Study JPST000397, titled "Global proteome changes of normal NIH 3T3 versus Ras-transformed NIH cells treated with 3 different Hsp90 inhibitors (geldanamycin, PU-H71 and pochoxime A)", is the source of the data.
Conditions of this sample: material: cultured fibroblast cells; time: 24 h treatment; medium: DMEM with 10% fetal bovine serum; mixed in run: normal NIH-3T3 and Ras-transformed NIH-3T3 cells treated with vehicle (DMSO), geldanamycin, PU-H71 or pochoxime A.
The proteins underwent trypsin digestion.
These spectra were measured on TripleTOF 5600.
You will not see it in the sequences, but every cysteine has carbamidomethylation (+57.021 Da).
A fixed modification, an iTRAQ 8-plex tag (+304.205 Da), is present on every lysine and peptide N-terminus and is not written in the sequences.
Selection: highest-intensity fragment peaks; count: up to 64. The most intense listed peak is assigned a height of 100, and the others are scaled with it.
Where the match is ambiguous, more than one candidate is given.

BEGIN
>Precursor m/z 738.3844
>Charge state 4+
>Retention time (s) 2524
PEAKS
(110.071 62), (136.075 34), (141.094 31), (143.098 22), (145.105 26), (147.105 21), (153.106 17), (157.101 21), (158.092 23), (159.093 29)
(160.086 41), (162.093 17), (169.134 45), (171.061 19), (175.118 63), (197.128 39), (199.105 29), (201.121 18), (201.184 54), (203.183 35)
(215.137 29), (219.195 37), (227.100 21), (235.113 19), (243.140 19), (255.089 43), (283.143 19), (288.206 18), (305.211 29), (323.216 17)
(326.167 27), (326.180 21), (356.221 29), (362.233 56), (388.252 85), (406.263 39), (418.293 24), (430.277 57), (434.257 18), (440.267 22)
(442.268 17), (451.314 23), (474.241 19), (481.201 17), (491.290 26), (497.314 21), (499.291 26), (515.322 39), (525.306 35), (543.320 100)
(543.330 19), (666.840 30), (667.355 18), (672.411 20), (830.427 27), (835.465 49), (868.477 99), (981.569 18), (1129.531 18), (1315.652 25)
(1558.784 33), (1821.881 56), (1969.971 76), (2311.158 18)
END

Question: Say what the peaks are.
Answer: 110.071 = imm H; 136.075 = imm Y; 158.092 = y1-NH3+; 169.134 = internal PV-CO; 175.118 = y1+; 197.128 = internal PV; 288.206 = y2+; 305.211 = cleaved tag; 406.263 = b1+; 430.277 = y4+; 491.290 = b6++; 515.322 = a2+; 525.306 = b2-H2O+; 543.320 = b2+; 666.840 = y11++; 672.411 = y6+; 830.427 = y14++; 835.465 = y7+; 868.477 = b5+; 981.569 = b6+; 1315.652 = y11-NH3+; 1558.784 = y13+; 1969.971 = y16+; 2311.158 = y19+

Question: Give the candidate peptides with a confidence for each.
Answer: THPVEIFYTPEPERDYLEAAIR
Estimated confidence: firm, 99%

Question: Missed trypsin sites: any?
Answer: 1 altogether: after R14.

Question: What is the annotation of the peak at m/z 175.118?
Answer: m/z 175.118 = y1+; the last residue (R), charge 1+.

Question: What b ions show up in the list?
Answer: b1, b2, b5 and b6.

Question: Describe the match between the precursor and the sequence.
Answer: The calculated value is m/z 738.3868, and the resulting error is -3.2 ppm.